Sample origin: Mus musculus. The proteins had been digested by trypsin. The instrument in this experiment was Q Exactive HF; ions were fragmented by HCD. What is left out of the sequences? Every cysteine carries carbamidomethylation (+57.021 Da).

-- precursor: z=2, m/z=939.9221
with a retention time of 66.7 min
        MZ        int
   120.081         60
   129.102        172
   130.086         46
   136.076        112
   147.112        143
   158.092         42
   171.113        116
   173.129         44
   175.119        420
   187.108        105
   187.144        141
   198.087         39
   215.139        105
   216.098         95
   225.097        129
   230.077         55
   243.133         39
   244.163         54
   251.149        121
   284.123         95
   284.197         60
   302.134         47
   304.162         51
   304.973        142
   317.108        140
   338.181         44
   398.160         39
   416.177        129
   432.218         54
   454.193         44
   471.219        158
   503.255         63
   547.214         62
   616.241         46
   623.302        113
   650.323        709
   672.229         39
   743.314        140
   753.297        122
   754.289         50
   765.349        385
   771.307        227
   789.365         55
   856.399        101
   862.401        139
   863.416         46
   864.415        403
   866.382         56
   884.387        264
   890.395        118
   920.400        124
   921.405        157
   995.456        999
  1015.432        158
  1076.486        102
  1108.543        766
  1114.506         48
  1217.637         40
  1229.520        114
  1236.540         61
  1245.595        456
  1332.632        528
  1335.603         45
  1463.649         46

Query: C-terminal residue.
That is arginine (R).

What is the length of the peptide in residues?
The peptide is 16 residues long.

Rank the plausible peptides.
VSDNMSHLMVDFAQER (firm, 99%)

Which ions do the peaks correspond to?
[(120.08, "imm(F)"), (158.09, "y1-NH3"), (175.12, "y1"), (187.11, "b2"), (225.10, "internal SH"), (230.08, "internal DN"), (251.15, "internal HL"), (284.12, "b3-H2O"), (302.13, "b3"), (304.16, "y2"), (317.11, "internal SDN"), (338.18, "internal SHL"), (398.16, "b4-H2O"), (416.18, "b4"), (432.22, "y3"), (503.26, "y4"), (547.21, "b5"), (616.24, "b6-H2O"), (623.30, "y10++"), (650.32, "y5"), (743.31, "a7"), (753.30, "b7-H2O"), (754.29, "b7-NH3"), (765.35, "y6"), (771.31, "b7"), (789.37, "y13++"), (856.40, "a8"), (864.42, "y7"), (866.38, "b8-H2O"), (884.39, "b8"), (890.40, "y15++"), (995.46, "y8"), (1015.43, "b9"), (1108.54, "y9"), (1114.51, "b10"), (1229.52, "b11"), (1245.60, "y10"), (1332.63, "y11")]

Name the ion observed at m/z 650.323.
m/z 650.323 represents y5, namely the last 5 residues (FAQER), charge 1+.

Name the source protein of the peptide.
Fibronectin type III and SPRY domain-containing protein 1 (Fsd1, Q7TPM6), residues 138 to 153.

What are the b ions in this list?
b2, b3, b4, b5, b7, b8, b9, b10 and b11.